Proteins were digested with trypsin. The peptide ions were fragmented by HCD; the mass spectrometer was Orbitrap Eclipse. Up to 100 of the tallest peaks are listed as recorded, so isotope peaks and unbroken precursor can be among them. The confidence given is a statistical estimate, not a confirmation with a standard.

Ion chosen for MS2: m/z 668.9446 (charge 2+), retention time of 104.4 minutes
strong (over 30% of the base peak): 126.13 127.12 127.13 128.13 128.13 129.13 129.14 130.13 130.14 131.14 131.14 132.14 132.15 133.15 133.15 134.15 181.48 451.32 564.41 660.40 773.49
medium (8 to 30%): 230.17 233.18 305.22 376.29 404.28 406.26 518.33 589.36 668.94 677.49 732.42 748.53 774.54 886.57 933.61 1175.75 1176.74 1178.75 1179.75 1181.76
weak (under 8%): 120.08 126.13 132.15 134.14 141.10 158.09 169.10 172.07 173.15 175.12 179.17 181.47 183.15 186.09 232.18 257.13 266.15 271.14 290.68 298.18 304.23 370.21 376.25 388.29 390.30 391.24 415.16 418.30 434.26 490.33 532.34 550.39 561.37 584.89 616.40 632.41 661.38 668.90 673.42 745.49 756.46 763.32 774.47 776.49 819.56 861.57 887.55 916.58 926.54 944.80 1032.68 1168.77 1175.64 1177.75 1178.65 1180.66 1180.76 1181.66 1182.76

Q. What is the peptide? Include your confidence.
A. [TMTpro]-VNAAILK[TMTpro] (0.99)

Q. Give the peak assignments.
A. 126.13 (tag reporter), 126.13 (tag reporter), 127.12 (tag reporter), 127.13 (tag reporter), 128.13 (tag reporter), 128.13 (tag reporter), 129.13 (tag reporter), 129.14 (tag reporter), 130.13 (tag reporter), 130.14 (tag reporter), 131.14 (tag reporter), 131.14 (tag reporter), 132.14 (tag reporter), 132.15 (tag reporter), 132.15 (tag reporter), 133.15 (tag reporter), 133.15 (tag reporter), 134.14 (tag reporter), 134.15 (tag reporter), 158.09 (int. NA-CO), 186.09 (int. NA), 257.13 (int. NAA), 305.22 (cleaved tag), 370.21 (int. NAAI), 376.29 (a_1), 404.28 (b_1), 451.32 (y_1), 490.33 (a_2), 518.33 (b_2), 561.37 (a_3), 564.41 (y_2), 589.36 (b_3), 632.41 (a_4), 660.40 (b_4), 668.94 (p^2), 677.49 (y_3), 745.49 (a_5), 748.53 (y_4), 756.46 (b_5-NH3), 773.49 (b_5), 819.56 (y_5), 886.57 (b_6), 916.58 (y_6-NH3), 933.61 (y_6)

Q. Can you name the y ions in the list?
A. y1, y2, y3, y4, y5 and y6.